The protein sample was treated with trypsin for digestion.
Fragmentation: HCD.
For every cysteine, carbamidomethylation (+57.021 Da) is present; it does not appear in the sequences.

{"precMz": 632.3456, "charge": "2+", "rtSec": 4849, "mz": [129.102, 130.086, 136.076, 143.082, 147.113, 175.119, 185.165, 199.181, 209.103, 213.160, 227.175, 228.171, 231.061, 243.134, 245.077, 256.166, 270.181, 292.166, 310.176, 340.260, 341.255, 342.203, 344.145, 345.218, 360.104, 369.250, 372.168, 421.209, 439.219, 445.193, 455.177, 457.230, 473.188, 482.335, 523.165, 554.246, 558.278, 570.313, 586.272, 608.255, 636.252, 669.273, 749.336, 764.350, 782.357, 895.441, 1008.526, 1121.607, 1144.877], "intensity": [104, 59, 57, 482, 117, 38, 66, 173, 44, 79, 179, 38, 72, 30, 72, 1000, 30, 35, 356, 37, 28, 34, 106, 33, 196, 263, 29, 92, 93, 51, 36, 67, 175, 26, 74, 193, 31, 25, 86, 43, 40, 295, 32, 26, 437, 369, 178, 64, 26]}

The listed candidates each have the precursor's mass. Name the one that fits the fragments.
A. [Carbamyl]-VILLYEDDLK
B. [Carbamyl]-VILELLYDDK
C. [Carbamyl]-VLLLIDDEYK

C - [Carbamyl]-VLLLIDDEYK. Ion types: b and y; matched: 9 for A, 7 for B and 13 for C.

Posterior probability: 99%
Fragment ions: 129.102 is y1-H2O, 130.086 is y1-NH3, 136.076 is Y immonium, 143.082 is b1, 147.113 is y1, 199.181 is internal LL-CO, 227.175 is internal LL, 228.171 is a2, 231.061 is internal DD, 245.077 is internal DE, 256.166 is b2, 292.166 is y2-H2O, 310.176 is y2, 340.260 is internal LLL, 341.255 is a3, 342.203 is internal LID, 344.145 is internal IDD, 360.104 is internal DDE, 369.250 is b3, 421.209 is y3-H2O, 439.219 is y3, 457.230 is internal LIDD, 473.188 is internal IDDE, 482.335 is b4, 523.165 is internal DDEY, 554.246 is y4, 669.273 is y5, 764.350 is y6-H2O, 782.357 is y6, 895.441 is y7, 1008.526 is y8, 1121.607 is y9